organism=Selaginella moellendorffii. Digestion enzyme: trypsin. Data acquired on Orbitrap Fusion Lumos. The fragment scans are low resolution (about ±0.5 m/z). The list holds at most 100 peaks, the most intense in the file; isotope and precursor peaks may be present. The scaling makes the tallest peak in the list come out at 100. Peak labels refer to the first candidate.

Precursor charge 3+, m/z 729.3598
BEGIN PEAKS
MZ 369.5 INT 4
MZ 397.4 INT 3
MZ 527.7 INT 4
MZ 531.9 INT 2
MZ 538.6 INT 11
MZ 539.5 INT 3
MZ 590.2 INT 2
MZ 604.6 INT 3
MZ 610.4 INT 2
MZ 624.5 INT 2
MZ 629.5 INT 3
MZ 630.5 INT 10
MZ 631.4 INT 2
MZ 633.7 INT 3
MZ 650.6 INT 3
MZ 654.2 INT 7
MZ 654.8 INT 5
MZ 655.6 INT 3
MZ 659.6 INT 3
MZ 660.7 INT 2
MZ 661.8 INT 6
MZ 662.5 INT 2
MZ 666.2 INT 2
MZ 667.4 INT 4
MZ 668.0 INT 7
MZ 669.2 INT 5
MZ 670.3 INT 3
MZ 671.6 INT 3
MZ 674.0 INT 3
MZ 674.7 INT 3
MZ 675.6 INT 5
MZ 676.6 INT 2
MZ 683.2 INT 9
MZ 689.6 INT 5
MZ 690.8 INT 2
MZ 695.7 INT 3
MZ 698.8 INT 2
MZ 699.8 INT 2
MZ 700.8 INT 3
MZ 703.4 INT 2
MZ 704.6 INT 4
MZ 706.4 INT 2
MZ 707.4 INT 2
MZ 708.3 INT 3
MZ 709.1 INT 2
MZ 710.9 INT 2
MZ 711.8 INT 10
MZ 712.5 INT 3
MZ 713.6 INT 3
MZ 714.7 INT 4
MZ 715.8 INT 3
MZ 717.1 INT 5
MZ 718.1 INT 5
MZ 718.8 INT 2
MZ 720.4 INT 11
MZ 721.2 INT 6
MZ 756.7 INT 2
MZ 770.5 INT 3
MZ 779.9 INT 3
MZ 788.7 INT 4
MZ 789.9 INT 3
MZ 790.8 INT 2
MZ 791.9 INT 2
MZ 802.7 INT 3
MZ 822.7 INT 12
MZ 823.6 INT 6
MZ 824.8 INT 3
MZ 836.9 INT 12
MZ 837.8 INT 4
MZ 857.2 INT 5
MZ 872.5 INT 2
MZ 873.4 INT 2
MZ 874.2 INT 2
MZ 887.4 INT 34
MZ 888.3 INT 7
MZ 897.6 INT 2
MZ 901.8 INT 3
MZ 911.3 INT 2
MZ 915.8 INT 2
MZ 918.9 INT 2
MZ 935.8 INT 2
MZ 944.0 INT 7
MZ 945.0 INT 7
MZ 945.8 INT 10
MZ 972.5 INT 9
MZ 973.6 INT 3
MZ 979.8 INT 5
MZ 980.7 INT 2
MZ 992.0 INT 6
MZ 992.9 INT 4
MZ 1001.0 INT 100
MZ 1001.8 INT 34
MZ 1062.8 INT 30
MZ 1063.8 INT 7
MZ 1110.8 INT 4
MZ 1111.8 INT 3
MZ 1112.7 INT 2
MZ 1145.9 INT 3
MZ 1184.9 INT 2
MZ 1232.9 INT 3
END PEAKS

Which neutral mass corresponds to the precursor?
From (m/z − 1.00728) × 3 we get 2185.058 Da.

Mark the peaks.
604.6  y4+
675.6  y5+ +A
822.7  y6+ +F
836.9  y13++
887.4  y14++ +T
972.5  y16++ +GL
1001.0  y17++ +G
629.5  b7+
683.2  b13++
676.6  y5+ isotope
823.6  y6+ isotope

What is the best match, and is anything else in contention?
SVGGLTNEELHQVFAEWNR - 90%

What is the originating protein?
6-phosphogluconate dehydrogenase, decarboxylating (SELMODRAFT_98399, D8RNJ9), residues 211 to 229.

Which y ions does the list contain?
y4, y5, y6, y13, y14, y16 and y17.

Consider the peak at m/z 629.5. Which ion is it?
The ion b7+ accounts for m/z 629.5: the first 7 residues (SVGGLTN), charge 1+.

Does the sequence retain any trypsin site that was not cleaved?
No missed sites.